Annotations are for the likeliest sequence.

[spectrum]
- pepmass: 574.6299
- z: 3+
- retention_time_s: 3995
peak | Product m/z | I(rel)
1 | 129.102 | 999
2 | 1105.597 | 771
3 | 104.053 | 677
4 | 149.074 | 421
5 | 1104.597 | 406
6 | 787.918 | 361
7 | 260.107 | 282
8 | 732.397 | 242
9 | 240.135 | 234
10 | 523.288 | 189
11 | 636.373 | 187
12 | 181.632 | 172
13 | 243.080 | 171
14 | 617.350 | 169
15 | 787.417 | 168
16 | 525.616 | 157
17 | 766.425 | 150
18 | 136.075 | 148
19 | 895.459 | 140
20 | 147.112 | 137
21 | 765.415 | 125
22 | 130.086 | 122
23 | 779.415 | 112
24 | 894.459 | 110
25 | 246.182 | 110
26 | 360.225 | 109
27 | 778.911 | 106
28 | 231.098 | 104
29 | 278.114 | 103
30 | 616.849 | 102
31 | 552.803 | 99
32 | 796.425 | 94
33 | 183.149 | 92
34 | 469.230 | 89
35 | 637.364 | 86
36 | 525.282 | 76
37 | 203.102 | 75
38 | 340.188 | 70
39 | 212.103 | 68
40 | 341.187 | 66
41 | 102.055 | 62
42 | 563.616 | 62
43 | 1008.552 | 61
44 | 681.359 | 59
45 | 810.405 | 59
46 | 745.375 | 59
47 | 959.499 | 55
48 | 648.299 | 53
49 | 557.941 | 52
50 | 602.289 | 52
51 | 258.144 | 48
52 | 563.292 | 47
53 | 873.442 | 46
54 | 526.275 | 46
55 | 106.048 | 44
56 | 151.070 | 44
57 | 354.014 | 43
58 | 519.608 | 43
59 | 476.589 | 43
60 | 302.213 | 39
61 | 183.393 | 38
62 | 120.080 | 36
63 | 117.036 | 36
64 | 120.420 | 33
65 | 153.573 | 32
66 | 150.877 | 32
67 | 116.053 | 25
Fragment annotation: 147.112: y1, 246.182: y2, 360.225: y3, 523.288: y4, 636.373: y5, 765.415: y6, 894.459: y7, 1104.597: y9, 552.803: y9++, 616.849: y10++, 260.107: b2, 129.102: y1-H2O, 130.086: y1-NH3, 787.417: y13-NH3++, 243.080: b2-NH3, 340.188: internal PLE, 469.230: internal PLEE, 745.375: internal PLEELY, 102.055: imm E, 104.053: imm M, 136.075: imm Y
Best hit: MQTEKPLEELYNVK
Match confidence: 99%
Lower-ranked matches: nothing close
Precursor mass error: -1.6 ppm
Intensity explained: 47%
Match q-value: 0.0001
Specificity: one end was not made by the enzyme
Residues whose order the peaks leave open: M1-Q2, T3-E4, P6-L7

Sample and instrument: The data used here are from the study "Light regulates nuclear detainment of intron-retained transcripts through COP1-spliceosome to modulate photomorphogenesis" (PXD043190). The sample was prepared from Arabidopsis thaliana. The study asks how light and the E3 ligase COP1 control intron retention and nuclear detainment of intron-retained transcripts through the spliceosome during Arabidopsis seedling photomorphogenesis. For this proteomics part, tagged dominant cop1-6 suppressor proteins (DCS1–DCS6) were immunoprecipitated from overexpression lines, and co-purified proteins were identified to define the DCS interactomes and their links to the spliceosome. Digestion enzyme: trypsin. Instrument and fragmentation method: Orbitrap Fusion, HCD.